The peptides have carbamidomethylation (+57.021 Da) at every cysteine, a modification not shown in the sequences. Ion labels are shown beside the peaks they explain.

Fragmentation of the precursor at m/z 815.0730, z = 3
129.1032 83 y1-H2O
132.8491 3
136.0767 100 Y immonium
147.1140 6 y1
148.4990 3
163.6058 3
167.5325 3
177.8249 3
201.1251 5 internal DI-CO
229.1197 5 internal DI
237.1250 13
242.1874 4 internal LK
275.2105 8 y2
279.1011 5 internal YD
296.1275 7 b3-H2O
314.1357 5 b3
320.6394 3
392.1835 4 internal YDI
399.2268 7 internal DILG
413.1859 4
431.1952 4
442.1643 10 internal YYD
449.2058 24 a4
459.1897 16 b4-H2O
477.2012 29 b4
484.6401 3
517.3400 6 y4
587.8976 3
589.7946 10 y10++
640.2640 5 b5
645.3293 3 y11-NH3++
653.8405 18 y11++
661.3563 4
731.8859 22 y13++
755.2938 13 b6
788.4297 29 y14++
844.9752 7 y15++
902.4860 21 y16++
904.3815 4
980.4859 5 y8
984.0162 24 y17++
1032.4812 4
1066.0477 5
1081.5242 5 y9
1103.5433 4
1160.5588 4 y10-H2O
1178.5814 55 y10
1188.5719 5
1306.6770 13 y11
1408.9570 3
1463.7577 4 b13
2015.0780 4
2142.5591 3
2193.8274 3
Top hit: (-18.01)-ETTYYDILGVKPTCTSDELKK - 0.70
Measured neutral mass: 2442.197 Da

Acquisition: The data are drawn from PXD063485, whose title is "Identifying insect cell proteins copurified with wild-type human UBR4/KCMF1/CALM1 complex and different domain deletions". Organism of origin: Trichoplusia ni. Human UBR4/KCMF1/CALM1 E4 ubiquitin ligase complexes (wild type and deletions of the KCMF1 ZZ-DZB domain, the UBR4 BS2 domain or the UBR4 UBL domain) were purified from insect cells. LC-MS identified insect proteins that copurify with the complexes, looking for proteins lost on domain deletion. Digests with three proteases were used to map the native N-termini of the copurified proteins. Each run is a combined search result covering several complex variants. Conditions of this sample: strain: High Five cells; material: purified recombinant human UBR4/KCMF1/CALM1 complex with copurified insect proteins; extract: HisTrap affinity and size-exclusion purification. Protease used: trypsin. The fragmentation method was HCD, and the measurements were made on Orbitrap Exploris 480.